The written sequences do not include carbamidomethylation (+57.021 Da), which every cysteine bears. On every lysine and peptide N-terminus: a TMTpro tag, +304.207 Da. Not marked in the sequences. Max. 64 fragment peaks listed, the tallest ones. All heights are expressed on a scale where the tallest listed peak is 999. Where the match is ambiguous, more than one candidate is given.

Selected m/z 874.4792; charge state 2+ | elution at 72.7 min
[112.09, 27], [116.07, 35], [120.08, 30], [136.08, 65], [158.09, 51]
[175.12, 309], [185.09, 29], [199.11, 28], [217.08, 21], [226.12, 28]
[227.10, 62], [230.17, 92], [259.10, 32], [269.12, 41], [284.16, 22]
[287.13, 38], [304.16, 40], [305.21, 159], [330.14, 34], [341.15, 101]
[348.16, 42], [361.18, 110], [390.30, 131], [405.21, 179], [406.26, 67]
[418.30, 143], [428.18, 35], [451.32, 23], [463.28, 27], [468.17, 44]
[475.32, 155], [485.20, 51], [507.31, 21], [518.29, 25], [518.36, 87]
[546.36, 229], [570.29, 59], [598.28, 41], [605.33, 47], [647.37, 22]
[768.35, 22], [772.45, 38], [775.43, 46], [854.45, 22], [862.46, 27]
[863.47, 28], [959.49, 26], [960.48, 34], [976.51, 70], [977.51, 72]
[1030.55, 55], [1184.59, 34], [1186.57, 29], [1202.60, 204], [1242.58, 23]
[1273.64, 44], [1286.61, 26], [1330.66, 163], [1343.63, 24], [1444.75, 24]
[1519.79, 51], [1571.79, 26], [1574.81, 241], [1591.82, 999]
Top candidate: LGAPENSGISTLER
Confidence: high
PTMs: only the fixed ones
Calculated monoisotopic mass: 1746.9437 Da
Error: +0.1 ppm
Matched intensity: 49%
Cleavages seen: 11 of 13
Protein: FERM, ARHGEF and pleckstrin domain-containing protein 1 (Farp1, F8VPU2)
Protein positions: 14-27
Observed mass: 1746.944 Da
Residues the ladder does not order: P4-E5, T11-L12
Peak identities:
175.12: y1
546.36: b3
1202.60: y11
1330.66: y13
305.21: intact tag
475.32: b2
418.30: b1
390.30: a1
341.15: internal PEN
518.36: a3
977.51: y9 isotope
976.51: y9
1030.55: b8
158.09: y1-17
485.20: internal PENSG
605.33: y5
775.43: y7
1273.64: y12
598.28: internal PENSGI
304.16: y2
287.13: y2-17
772.45: b5
428.18: internal PENS
1184.59: y11-18
259.10: internal NSG
226.12: internal GAP
863.47: y8 isotope
862.46: y8
112.09: immonium R-17
518.29: y4

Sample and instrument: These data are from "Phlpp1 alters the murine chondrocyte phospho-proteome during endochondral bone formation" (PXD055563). The sample was taken from Mus musculus. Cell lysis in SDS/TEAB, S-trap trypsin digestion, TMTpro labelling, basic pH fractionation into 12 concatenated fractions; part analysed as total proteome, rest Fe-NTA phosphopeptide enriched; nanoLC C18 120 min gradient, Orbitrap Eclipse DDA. Conditions of this sample: material: chondrocytes; extract: total protein (unenriched); fraction: 11. Protein digestion was performed with trypsin.